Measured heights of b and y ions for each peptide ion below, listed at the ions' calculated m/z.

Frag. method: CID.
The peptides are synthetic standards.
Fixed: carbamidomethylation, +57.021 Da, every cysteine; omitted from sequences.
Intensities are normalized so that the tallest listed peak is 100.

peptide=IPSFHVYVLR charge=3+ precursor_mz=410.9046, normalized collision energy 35
BEGIN PEAKS
211.144 ... 2 = b_2
325.205 ... 2 = y_5++
341.190 ... 2 = b_6++
387.271 ... 2 = y_3
510.785 ... 12 = y_8++
550.335 ... 8 = y_4
559.311 ... 100 = y_9++
582.303 ... 2 = b_5
END PEAKS

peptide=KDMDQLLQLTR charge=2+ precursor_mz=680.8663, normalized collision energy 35
BEGIN PEAKS
244.129 ... 7 = b_2
276.167 ... 7 = y_2
372.242 ... 2 = y_6++
375.170 ... 7 = b_3
389.251 ... 17 = y_3
422.715 ... 1 = b_7++
490.197 ... 45 = b_4
517.309 ... 42 = y_4
543.287 ... 1 = b_9++
559.305 ... 1 = y_9++
593.810 ... 2 = b_10++
616.819 ... 3 = y_10++
618.255 ... 6 = b_5
630.393 ... 55 = y_5
731.339 ... 11 = b_6
743.477 ... 38 = y_6
844.423 ... 17 = b_7
871.536 ... 100 = y_7
972.482 ... 9 = b_8
986.563 ... 29 = y_8
1085.566 ... 7 = b_9
1117.603 ... 36 = y_9
1186.614 ... 7 = b_10
1232.630 ... 56 = y_10
END PEAKS

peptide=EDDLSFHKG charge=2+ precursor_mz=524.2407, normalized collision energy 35
BEGIN PEAKS
204.134 ... 10 = y_2
245.077 ... 3 = b_2
341.193 ... 18 = y_3
344.692 ... 18 = y_6++
360.104 ... 13 = b_3
402.206 ... 51 = y_7++
422.677 ... 8 = b_7++
459.719 ... 28 = y_8++
473.188 ... 21 = b_4
486.725 ... 100 = b_8++
488.262 ... 28 = y_4
560.220 ... 3 = b_5
575.294 ... 38 = y_5
688.378 ... 18 = y_6
707.288 ... 5 = b_6
803.405 ... 10 = y_7
844.347 ... 13 = b_7
END PEAKS

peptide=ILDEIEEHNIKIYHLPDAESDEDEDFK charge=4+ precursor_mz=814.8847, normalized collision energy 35
BEGIN PEAKS
294.181 ... 10 = y_2
471.245 ... 5 = b_4
538.251 ... 7 = y_4
583.305 ... 2 = b_14+++
584.329 ... 2 = b_5
621.000 ... 5 = b_15+++
653.278 ... 7 = y_5
667.851 ... 2 = b_11++
691.693 ... 12 = b_17+++
698.773 ... 43 = y_12++
715.372 ... 10 = b_18+++
724.393 ... 2 = b_12++
755.315 ... 12 = y_13++
758.386 ... 33 = b_19+++
760.022 ... 7 = y_19+++
782.320 ... 14 = y_6
787.397 ... 10 = b_20+++
805.925 ... 7 = b_13++
825.739 ... 5 = b_21+++
848.722 ... 7 = y_21+++
874.454 ... 31 = b_14++
891.737 ... 14 = y_22+++
897.347 ... 10 = y_7
907.096 ... 14 = b_23+++
929.431 ... 24 = y_23+++
930.996 ... 100 = b_15++
950.110 ... 5 = b_24+++
961.918 ... 2 = y_16++
972.445 ... 14 = y_24+++
979.473 ... 2 = b_8
984.379 ... 21 = y_8
988.452 ... 33 = b_25+++
1025.966 ... 2 = y_17++
1037.036 ... 5 = b_17++
1037.475 ... 5 = b_26+++
1048.482 ... 21 = y_26+++
1072.555 ... 2 = b_18++
1113.422 ... 7 = y_9
1137.076 ... 5 = b_19++
1184.459 ... 12 = y_10
1206.600 ... 5 = b_10
1208.059 ... 5 = y_20++
1299.486 ... 5 = y_11
1396.539 ... 21 = y_12
END PEAKS

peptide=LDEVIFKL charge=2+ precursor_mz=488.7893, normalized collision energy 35
BEGIN PEAKS
229.118 ... 54 = b_2
260.197 ... 26 = y_2
358.161 ... 37 = b_3
374.734 ... 3 = y_6++
407.265 ... 65 = y_3
423.242 ... 100 = b_7++
432.247 ... 10 = y_7++
457.229 ... 71 = b_4
520.349 ... 98 = y_4
570.313 ... 53 = b_5
619.418 ... 40 = y_5
717.382 ... 71 = b_6
748.460 ... 81 = y_6
845.477 ... 75 = b_7
863.487 ... 20 = y_7
END PEAKS